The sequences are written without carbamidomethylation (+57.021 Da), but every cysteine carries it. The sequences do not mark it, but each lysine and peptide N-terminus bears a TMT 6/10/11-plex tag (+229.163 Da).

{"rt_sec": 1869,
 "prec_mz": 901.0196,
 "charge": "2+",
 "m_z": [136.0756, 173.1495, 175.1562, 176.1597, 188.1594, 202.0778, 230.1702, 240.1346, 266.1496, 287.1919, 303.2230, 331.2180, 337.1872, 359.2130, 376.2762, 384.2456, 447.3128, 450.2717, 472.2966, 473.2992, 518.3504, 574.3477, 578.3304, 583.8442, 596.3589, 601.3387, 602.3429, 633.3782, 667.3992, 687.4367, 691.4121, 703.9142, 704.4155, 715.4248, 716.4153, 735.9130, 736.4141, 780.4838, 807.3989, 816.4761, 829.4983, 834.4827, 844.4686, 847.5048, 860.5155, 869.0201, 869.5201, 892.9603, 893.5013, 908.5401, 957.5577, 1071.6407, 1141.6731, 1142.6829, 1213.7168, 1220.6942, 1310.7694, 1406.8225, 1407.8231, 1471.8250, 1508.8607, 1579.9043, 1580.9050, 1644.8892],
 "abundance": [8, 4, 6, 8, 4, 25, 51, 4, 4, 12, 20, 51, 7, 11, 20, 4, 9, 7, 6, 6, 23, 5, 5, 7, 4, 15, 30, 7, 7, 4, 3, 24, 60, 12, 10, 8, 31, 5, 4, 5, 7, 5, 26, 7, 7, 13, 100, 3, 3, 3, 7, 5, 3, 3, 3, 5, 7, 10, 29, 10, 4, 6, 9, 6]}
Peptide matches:
1. TPPAAIQLM[+15.9949]DAAK (99%)
Monoisotopic mass: 1800.0221 Da
Matched intensity: 35%
Precursor neutral mass: 1800.025 Da
Labelled peaks: 230.1702 is tag ion; 303.2230 is a1; 331.2180 is b1; 376.2762 is y1; 447.3128 is y2; 518.3504 is y3; 596.3589 is b4; 633.3782 is y4; 667.3992 is b5; 703.9142 is y12-CH4SO 2+; 716.4153 is y5-CH4SO; 735.9130 is y12 2+; 780.4838 is b6; 829.4983 is y6-CH4SO; 869.0201 is precursor-CH4SO 2+; 893.5013 is y6; 908.5401 is b7; 957.5577 is y7-CH4SO; 1141.6731 is y9-CH4SO; 1142.6829 is y9-CH4SO iso1; 1406.8225 is y12-CH4SO

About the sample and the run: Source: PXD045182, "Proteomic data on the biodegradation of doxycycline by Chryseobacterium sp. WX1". Sample species: Chryseobacterium sp. P567. Proteolysis: trypsin. The peptide ions were fragmented by HCD; the mass spectrometer was Orbitrap Exploris 480.